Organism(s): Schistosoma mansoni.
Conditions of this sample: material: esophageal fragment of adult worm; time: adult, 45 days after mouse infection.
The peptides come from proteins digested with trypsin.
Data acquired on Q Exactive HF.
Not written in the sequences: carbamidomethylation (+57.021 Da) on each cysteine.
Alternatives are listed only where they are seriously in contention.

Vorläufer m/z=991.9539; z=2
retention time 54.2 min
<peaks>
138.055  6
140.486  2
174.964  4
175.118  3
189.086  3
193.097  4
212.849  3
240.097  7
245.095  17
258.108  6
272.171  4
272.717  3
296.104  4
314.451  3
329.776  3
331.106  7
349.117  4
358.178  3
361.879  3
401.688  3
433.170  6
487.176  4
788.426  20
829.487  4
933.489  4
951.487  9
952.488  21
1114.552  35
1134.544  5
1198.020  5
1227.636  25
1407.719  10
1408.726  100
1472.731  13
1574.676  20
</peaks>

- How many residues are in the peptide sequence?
  It has 16 residues.

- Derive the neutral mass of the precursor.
  With 1.00728 as the proton mass, (m/z − 1.00728) × 2 = 1981.893 Da.

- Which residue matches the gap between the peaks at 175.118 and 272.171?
  The observed gap, 97.053, agrees with the residue mass of proline (P), 97.053.

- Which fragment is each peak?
  175.118,y1 +R
272.171,y2 +P
788.426,y7
951.487,y8 +Y
1114.552,y9 +Y
1227.636,y10 +I
189.086,b2 +TS
349.117,b3 +C
1407.719,y12-CH4SO
331.106,b3-H2O
358.178,internal PM[+15.9949]I

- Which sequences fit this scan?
  TSCYPM[+15.9949]IYYSSTQLPR
Probability: 99%